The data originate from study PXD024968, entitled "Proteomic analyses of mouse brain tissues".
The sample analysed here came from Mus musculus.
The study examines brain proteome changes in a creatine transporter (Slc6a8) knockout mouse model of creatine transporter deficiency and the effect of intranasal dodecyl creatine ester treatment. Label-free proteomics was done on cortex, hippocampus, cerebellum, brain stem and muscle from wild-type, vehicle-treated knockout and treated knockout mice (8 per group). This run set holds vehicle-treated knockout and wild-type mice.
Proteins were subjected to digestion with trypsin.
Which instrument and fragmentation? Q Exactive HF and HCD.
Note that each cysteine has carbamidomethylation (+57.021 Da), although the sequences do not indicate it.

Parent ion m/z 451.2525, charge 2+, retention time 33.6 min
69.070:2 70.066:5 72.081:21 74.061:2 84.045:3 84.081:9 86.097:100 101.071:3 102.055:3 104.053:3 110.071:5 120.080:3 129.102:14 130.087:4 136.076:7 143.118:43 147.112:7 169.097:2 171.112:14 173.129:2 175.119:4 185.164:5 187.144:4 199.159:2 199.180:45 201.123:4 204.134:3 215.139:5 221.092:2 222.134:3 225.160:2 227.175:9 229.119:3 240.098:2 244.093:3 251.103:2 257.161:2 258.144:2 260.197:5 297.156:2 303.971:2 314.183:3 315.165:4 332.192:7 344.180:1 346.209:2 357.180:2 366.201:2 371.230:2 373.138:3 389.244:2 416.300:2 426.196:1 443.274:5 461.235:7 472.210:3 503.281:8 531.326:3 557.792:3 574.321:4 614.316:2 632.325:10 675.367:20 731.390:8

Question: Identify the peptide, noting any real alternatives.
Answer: GLVENELK, confident, 99%

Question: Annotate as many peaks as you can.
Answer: 72.08 [imm. V] | 84.05 [imm. E-H2O] | 84.08 [imm. K-NH3] | 86.10 [imm. L/I] | 102.06 [imm. E] | 129.10 [y1-H2O] | 130.09 [y1-NH3] | 143.12 [a2] | 147.11 [y1] | 171.11 [b2] | 201.12 [int VE-CO] | 229.12 [int VE] | 244.09 [int EN] | 260.20 [y2] | 366.20 [y6²⁺] | 371.23 [y3-H2O] | 373.14 [int ENE] | 503.28 [y4] | 614.32 [y5-H2O] | 632.33 [y5] | 731.39 [y6]
Apparently also in the isolation window: LITLEQGK, 2+, precursor 451.27. Ions: 204.13 [y2] | 227.18 [b2] | 332.19 [y3] | 461.24 [y4] | 574.32 [y5] | 675.37 [y6]